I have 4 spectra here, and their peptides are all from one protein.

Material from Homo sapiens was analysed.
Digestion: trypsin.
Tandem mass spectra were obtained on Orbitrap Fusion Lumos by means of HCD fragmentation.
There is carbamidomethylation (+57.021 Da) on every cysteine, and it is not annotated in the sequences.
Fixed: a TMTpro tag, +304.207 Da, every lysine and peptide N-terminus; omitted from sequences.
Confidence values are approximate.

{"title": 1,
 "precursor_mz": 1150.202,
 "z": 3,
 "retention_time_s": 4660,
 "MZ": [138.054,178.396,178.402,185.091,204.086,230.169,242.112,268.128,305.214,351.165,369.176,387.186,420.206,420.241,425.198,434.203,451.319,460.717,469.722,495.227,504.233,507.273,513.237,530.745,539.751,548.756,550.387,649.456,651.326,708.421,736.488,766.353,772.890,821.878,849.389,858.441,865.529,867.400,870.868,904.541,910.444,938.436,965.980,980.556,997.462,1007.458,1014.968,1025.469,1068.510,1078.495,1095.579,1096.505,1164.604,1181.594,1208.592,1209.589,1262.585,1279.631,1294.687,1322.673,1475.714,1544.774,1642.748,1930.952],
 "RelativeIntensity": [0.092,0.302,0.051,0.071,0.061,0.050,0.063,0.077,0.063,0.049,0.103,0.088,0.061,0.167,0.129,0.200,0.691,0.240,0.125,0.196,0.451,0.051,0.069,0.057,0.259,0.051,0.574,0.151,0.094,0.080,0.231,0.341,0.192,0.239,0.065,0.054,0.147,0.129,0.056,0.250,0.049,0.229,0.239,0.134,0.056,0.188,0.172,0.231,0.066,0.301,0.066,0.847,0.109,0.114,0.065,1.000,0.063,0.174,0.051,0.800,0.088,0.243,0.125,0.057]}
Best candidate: DSGSDTASAIIPSTTPS(+79.97)VDS(+79.97)DDESVVK
Confidence: 0.98
Runners-up: none in contention
Peak annotations: y1 +K 451.319, y2 +V 550.387, y3 +V 649.456, y4 +S 736.488, y5 +E 865.529, y6 +D 980.556, y7 +D 1095.579, y8 +S(+79.97) 1262.585, y12^2 870.868, b1 +D 420.241, b2 +S 507.273, b4 +GS 651.326, b5 +D 766.353, b6 +T 867.400, b7 +A 938.436, b8 +S 1025.469, b9 +A 1096.505, b10 +I 1209.589, b11 +I 1322.673, y8-98 1164.604, y9-98 1279.631, y12-98 1642.748, y12-98^2 821.878, y16-98^2 1014.968, b6-18 849.389, b8-18 1007.458, b9-18 1078.495, a7 910.444, a9 1068.510, a10 1181.594, a11 1294.687, internal-PS 185.091, internal-PSTT 387.186, tag ion 305.214

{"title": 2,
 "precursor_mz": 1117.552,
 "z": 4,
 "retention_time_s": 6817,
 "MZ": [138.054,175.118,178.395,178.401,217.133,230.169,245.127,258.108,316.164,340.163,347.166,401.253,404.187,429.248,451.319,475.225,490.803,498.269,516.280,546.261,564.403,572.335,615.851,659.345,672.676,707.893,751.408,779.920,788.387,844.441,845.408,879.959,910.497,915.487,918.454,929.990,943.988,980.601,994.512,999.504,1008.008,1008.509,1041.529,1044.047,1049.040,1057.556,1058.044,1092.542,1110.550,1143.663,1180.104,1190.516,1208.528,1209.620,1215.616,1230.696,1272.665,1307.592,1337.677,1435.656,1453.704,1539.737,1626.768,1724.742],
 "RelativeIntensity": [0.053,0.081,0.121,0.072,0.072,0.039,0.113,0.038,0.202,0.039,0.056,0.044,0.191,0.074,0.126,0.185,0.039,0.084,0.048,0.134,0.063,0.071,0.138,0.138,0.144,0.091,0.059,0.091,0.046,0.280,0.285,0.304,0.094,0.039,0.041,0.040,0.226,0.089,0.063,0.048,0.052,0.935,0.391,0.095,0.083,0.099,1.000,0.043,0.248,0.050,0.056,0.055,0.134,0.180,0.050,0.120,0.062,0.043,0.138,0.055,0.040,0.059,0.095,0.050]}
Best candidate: KQDYSPSSGEAQEVPFALSLSSDGAVS(+79.97)PVGELAAGGDR
Confidence: 0.99
Runners-up: none in contention
Peak annotations: y1 +R 175.118, y3 +GD 347.166, y4 +G 404.187, y5 +A 475.225, y6 +A 546.261, y7 +L 659.345, y8 +E 788.387, y9 +G 845.408, y11 +PV 1041.529, y12 +S(+79.97) 1208.528, y13 +V 1307.592, y15 +GA 1435.656, y18 +SSD 1724.742, b3 +KQD 980.601, b3^2 490.803, b4 +Y 1143.663, b4^2 572.335, b5 +S 1230.696, b5^2 615.851, b7^2 +PS 707.893, b8^2 +S 751.408, b9^2 +G 779.920, b10^2 +E 844.441, b11^2 +A 879.959, b12^2 +Q 943.988, b13^2 +E 1008.509, b14^2 +V 1058.044, b16^2 +PF 1180.104, b17^2 +A 1215.616, y12-98 1110.550, y12-18 1190.516, y13-98 1209.620, y15-98 1337.677, y17-98 1539.737, y18-98 1626.768, b13-18^2 999.504, b14-18^2 1049.040, internal-PF-28 217.133, internal-PF 245.127, internal-QE 258.108, internal-PFA 316.164, internal-PFAL 429.248, internal-PFALS 516.280

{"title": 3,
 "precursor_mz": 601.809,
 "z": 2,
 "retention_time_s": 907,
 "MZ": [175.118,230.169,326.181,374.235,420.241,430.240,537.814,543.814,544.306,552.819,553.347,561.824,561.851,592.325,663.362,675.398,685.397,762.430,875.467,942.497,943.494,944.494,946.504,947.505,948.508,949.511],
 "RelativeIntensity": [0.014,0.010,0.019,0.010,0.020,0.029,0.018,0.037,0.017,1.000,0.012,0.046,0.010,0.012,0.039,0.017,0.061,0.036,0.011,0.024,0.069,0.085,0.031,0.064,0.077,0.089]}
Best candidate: DTAAVVS(+79.97)R
Confidence: 0.99
Runners-up: none in contention
Peak annotations: y1 +R 175.118, b1 +D 420.241, b3 +TA 592.325, b4 +A 663.362, b5 +V 762.430, y7-98 685.397, precursor-98^2 552.819

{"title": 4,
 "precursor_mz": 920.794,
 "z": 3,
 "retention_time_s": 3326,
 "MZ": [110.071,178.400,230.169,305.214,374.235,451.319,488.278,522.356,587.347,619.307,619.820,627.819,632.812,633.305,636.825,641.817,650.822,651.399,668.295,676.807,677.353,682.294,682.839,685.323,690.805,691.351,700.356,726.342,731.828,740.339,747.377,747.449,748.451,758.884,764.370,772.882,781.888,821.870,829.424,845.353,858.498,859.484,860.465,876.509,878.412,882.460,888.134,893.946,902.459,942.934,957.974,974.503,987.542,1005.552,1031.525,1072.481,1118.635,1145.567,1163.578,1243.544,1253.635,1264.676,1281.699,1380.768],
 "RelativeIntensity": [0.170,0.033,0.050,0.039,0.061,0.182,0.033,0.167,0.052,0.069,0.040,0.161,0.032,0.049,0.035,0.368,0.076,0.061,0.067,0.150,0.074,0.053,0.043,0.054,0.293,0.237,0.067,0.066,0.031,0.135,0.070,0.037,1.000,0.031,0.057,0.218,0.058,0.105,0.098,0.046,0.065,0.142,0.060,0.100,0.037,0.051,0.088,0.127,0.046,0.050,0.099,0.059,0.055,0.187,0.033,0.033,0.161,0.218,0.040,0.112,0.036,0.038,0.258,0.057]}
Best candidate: S(+79.97)NVCINGNHVYLEQPEAK
Confidence: 0.99
Runners-up: none in contention
Peak annotations: y1 +K 451.319, y2 +A 522.356, y3 +E 651.399, y4 +P 748.451, y5 +Q 876.509, y6 +E 1005.552, y7 +L 1118.635, y8 +Y 1281.699, y9 +V 1380.768, b3 +S(+79.97)NV 685.323, b4 +C 845.353, b6 +IN 1072.481, b8 +GN 1243.544, b9^2 +H 690.805, b10^2 +V 740.339, b11^2 +Y 821.870, b12^2 +L 878.412, b13^2 +E 942.934, y5-18 858.498, y5-17 859.484, y6-18 987.542, y8-17 1264.676, b2-98 488.278, b3-98 587.347, b3-17 668.295, b4-98 747.377, b5-98 860.465, b6-98 974.503, b7-98 1031.525, b8-98 1145.567, b9-98^2 641.817, b9-17^2 682.294, b10-98^2 691.351, b10-17^2 731.828, b11-98^2 772.882, b12-98^2 829.424, b13-98^2 893.946, b14-98^2 957.974, precursor-98^3 888.134, imm H 110.071, tag ion 305.214

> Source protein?
Rab11 family-interacting protein 1 (RAB11FIP1, Q6WKZ4).

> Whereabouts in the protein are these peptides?
DSGSDTASAIIPSTTPSVDSDDESVVK (183-209), SNVCINGNHVYLEQPEAK (315-332), DTAAVVSR (490-497), KQDYSPSSGEAQEVPFALSLSSDGAVSPVGELAAGGDR (713-750).

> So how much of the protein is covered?
That is 91 of 1283 residues, so 7%.